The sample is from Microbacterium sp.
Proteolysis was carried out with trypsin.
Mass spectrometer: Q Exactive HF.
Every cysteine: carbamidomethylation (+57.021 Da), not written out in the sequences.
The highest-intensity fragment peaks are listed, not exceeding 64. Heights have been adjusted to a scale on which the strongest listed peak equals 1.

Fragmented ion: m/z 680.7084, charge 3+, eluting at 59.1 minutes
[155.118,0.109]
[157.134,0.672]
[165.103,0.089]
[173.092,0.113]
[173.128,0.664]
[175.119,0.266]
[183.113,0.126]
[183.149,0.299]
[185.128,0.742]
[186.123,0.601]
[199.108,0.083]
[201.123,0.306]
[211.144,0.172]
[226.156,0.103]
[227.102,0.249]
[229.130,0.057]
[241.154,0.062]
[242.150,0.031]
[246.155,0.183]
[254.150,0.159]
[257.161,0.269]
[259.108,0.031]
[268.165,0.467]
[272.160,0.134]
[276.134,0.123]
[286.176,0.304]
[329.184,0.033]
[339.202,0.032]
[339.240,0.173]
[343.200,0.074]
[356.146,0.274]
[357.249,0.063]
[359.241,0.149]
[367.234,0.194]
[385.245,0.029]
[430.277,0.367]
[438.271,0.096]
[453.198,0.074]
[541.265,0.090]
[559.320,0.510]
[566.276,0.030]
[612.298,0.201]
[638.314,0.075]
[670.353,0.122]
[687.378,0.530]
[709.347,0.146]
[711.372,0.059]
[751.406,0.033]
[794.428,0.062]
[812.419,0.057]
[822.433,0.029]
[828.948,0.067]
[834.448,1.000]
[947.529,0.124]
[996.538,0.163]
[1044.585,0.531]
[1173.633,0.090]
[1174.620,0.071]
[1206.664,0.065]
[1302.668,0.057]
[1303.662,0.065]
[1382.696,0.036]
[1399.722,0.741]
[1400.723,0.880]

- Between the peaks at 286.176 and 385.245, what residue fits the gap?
  The gap comes to 99.069. The residue that fits is valine (V), residue mass 99.068.

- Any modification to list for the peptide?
  No modifications to list.

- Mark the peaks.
  y7 = 834.448 | y12 13C = 1400.723 | b2 = 185.128 | y12 = 1399.722 | a2 = 157.134 | int TV-CO = 173.128 | int GK = 186.123 | y9 = 1044.585 | y6 = 687.378 | y5 = 559.320 | b3-H2O = 268.165 | y4 = 430.277 | int TV = 201.123 | b3 = 286.176 | int PI-CO = 183.149 | int PEE = 356.146 | int AGK = 257.161 | y1 = 175.119 | int PE = 227.102 | b4-H2O = 367.234 | y2 = 246.155 | int PI = 211.144 | b10 = 996.538 | int ATV-H2O = 254.150 | y3 = 359.241 | int ATV = 272.160 | int TV-H2O = 183.113 | y8 = 947.529 | int FQ = 276.134 | y6-NH3 = 670.353 | int AT = 173.092 | int KP = 226.156 | b5-H2O = 438.271 | y10 = 1173.633 | int PE-CO = 199.108 | int PEEP = 453.198 | int ATVA = 343.200 | y11 13C = 1303.662 | b12 = 1206.664 | a4 = 357.249 | y11 = 1302.668 | y2-NH3 = 229.130 | y12-NH3 = 1382.696 | int TVAG = 329.184 | b4 = 385.245

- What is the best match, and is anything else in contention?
  LATVAGKPEEPIFQEALAR (prob. 0.99)

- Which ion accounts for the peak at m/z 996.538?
  At m/z 996.538: b10, corresponding to the first 10 residues (LATVAGKPEE), charge 1+.

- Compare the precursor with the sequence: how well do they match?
  The calculated m/z is 680.7090, so the error is -0.9 ppm.

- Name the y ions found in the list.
  y1, y2, y3, y4, y5, y6, y7, y8, y9, y10, y11 and y12.

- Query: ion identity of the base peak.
  m/z 834.448 represents y7, namely the last 7 residues (FQEALAR), charge 1+.